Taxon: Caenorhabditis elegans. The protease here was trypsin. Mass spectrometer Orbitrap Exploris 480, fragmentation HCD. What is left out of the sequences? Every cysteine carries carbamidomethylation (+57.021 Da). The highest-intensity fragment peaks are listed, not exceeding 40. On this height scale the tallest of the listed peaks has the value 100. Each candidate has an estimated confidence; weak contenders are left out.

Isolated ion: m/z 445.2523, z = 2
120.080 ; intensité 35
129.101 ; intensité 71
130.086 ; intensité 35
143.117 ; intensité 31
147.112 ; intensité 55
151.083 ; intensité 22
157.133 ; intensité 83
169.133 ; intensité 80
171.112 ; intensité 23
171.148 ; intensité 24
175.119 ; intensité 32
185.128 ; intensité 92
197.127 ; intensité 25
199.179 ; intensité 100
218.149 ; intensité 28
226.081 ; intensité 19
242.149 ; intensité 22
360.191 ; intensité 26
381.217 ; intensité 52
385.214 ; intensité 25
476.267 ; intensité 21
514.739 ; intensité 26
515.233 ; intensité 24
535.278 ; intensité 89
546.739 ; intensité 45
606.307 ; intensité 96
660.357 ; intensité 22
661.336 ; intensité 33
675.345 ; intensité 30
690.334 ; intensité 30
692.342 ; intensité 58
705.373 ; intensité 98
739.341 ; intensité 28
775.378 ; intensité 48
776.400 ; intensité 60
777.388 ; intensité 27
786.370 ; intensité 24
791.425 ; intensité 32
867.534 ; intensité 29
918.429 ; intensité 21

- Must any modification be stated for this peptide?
  No, nothing to report.

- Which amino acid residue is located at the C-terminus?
  Lysine [K].

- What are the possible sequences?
  LAVATTDAK
Estimated probability: 99%

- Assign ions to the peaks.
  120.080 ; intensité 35 none
129.101 ; intensité 71 y1-H2O
130.086 ; intensité 35 y1-NH3
143.117 ; intensité 31 none
147.112 ; intensité 55 y1
151.083 ; intensité 22 none
157.133 ; intensité 83 a2
169.133 ; intensité 80 none
171.112 ; intensité 23 none
171.148 ; intensité 24 none
175.119 ; intensité 32 none
185.128 ; intensité 92 b2
197.127 ; intensité 25 none
199.179 ; intensité 100 none
218.149 ; intensité 28 y2
226.081 ; intensité 19 none
242.149 ; intensité 22 internal-AVA
360.191 ; intensité 26 none
381.217 ; intensité 52 none
385.214 ; intensité 25 none
476.267 ; intensité 21 none
514.739 ; intensité 26 none
515.233 ; intensité 24 none
535.278 ; intensité 89 none
546.739 ; intensité 45 none
606.307 ; intensité 96 y6
660.357 ; intensité 22 none
661.336 ; intensité 33 none
675.345 ; intensité 30 none
690.334 ; intensité 30 none
692.342 ; intensité 58 none
705.373 ; intensité 98 y7
739.341 ; intensité 28 none
775.378 ; intensité 48 none
776.400 ; intensité 60 none
777.388 ; intensité 27 none
786.370 ; intensité 24 none
791.425 ; intensité 32 none
867.534 ; intensité 29 none
918.429 ; intensité 21 none

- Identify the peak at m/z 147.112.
  The ion at m/z 147.112 is y1, corresponding to the last residue (K), charge 1+.

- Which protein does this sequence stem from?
  Elongator complex protein 2 (elpc-2, Q9NEW7), residues 762 to 770.

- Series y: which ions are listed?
  y1, y2, y6 and y7.

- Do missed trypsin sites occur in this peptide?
  Missed sites: 0.